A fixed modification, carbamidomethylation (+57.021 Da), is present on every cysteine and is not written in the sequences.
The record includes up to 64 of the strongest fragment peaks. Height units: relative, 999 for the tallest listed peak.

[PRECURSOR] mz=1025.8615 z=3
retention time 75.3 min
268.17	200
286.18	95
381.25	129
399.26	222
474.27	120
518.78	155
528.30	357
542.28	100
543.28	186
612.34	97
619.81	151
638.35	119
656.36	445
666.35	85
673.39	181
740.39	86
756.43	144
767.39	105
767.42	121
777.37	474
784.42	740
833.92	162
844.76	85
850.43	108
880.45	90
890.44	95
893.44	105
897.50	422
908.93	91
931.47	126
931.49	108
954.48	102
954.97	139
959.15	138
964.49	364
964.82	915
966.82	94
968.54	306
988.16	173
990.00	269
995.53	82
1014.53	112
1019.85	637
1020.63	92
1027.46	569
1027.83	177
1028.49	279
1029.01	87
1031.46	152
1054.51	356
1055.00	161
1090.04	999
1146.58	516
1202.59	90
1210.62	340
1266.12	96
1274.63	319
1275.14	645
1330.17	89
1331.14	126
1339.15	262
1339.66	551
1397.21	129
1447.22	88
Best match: IATLEQQLAEAQLIAEDSDRKYDEVAR - 99%
Molecular formula: C131H215N37O48
Theoretical neutral mass: 3074.5520 Da
Mass error: +3.5 ppm
Explained intensity: 72%
Peak assignments: 474.27 = y4, 880.45 = y7 +KYD, 518.78 = y8^2 +R, 619.81 = y10^2 +SD, 777.37 = y13^2 +AED, 833.92 = y14^2 +I, 890.44 = y15^2 +L, 954.48 = y16^2 +Q, 990.00 = y17^2 +A, 1054.51 = y18^2 +E, 1090.04 = y19^2 +A, 1146.58 = y20^2 +L, 1210.62 = y21^2 +Q, 1274.63 = y22^2 +Q, 1339.15 = y23^2 +E, 964.49 = y25^3 +TL, 988.16 = y26^3 +A, 286.18 = b3 +IAT, 399.26 = b4 +L, 528.30 = b5 +E, 656.36 = b6 +Q, 784.42 = b7 +Q, 897.50 = b8 +L, 968.54 = b9 +A, 1266.12 = y22-17^2, 1330.17 = y23-18^2, 381.25 = b4-18, 638.35 = b6-18, 767.39 = b7-17, 756.43 = a7, 1019.85 = precursor-18^3, 964.82 = y25^3 iso1, 1275.14 = y22^2 iso1, 1339.66 = y23^2 iso1

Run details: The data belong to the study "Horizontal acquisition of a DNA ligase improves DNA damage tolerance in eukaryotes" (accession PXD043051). The sample is from Adineta vaga. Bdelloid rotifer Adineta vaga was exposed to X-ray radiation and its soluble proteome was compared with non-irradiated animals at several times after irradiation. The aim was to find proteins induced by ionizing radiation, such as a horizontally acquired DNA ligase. Conditions of this sample: material: whole animal soluble protein extract. The proteins underwent trypsin digestion. Instrument of acquisition: timsTOF Pro.